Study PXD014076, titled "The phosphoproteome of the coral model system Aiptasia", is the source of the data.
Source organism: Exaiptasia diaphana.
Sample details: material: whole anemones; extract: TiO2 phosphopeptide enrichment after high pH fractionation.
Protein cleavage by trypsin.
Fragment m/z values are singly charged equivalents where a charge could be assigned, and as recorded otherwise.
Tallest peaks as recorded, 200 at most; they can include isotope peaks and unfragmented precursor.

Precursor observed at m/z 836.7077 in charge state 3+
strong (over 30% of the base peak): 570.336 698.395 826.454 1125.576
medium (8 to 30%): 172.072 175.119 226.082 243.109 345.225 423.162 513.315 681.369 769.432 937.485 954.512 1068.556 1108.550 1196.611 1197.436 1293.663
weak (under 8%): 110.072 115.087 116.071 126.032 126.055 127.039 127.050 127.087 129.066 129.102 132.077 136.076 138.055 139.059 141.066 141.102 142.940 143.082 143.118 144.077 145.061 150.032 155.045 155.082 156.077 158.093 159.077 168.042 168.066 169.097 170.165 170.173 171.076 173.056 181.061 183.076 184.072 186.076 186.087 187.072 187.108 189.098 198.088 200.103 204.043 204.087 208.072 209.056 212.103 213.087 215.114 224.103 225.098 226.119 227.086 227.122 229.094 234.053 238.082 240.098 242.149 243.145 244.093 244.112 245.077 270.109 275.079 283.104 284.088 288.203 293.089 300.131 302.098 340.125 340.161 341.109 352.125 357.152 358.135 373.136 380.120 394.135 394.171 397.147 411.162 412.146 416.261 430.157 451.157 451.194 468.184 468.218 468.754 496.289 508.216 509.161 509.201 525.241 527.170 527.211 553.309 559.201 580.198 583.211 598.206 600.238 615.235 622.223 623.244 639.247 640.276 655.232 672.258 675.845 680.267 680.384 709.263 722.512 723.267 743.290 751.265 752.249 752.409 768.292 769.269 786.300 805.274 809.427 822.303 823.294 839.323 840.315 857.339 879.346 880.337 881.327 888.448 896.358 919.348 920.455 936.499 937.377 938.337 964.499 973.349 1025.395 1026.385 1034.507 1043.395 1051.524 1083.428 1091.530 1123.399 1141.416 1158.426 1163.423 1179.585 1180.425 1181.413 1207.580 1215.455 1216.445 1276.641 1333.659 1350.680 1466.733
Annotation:
- 127.087: internal GP-CO
- 129.066: internal GA
- 141.102: internal PA-CO
- 144.077: a2
- 145.061: internal DG-CO
- 155.045: b2-NH3
- 155.082: internal GP
- 158.093: y1-NH3
- 159.077: internal AD-CO
- 169.097: internal PA
- 172.072: b2
- 173.056: internal DG
- 175.119: y1
- 186.087: internal AN
- 187.072: internal AD
- 200.103: internal AQ
- 215.114: a3
- 225.098: b3-H2O
- 226.082: b3-NH3
- 226.119: internal GPA
- 227.086: b3-NH3 isotope
- 227.122: internal GPA isotope
- 242.149: internal AGL
- 243.109: b3
- 244.093: internal GAD
- 244.112: b3 isotope
- 245.077: internal ED
- 270.109: internal DGP
- 284.088: internal DGE-H2O
- 288.203: y2
- 300.131: internal GNQ
- 302.098: internal DGE
- 340.125: b4-NH3
- 340.161: internal PAGN
- 345.225: y3
- 357.152: b4
- 358.135: internal NGAD
- 373.136: internal ADGE
- 397.147: b5-NH3
- 416.261: y4
- 468.184: b6-NH3
- 468.218: internal PAGNQ
- 496.289: y5-NH3
- 513.315: y5
- 525.241: internal PAGNQG
- 553.309: y6-NH3
- 570.336: y6
- 583.211: b7-NH3
- 600.238: b7
- 639.247: b8-H2O
- 675.845: y15++
- 681.369: y7-NH3
- 698.395: y7
- 752.409: y8-NH3
- 768.292: b9-H2O
- 769.269: b9-NH3
- 769.432: y8
- 786.300: b9
- 809.427: y9-NH3
- 826.454: y9
- 839.323: b10-H2O
- 840.315: b10-NH3
- 857.339: b10
- 896.358: b11-H2O
- 937.485: y10-NH3
- 954.512: y10
- 1025.395: b12-H2O
- 1026.385: b12-NH3
- 1043.395: b12
- 1051.524: y11-NH3
- 1068.556: y11
- 1108.550: y12-NH3
- 1125.576: y12
- 1158.426: b13
- 1179.585: y13-NH3
- 1196.611: y13
- 1197.436: b14-H2O
- 1215.455: b14
- 1276.641: y14-NH3
- 1293.663: y14
- 1333.659: y15-NH3
- 1350.680: y15
Peptide: NGANGADGEAGEDGPAGNQGAQGPAGLR
Conf.: 0.99
Also possible: none close
Mass error: -0.3 ppm; Matched intensity: 78%; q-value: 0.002; Observed mass: 2507.101 Da; Order taken from the database: N1-G2, G5-D7, G8-E9, G11-E12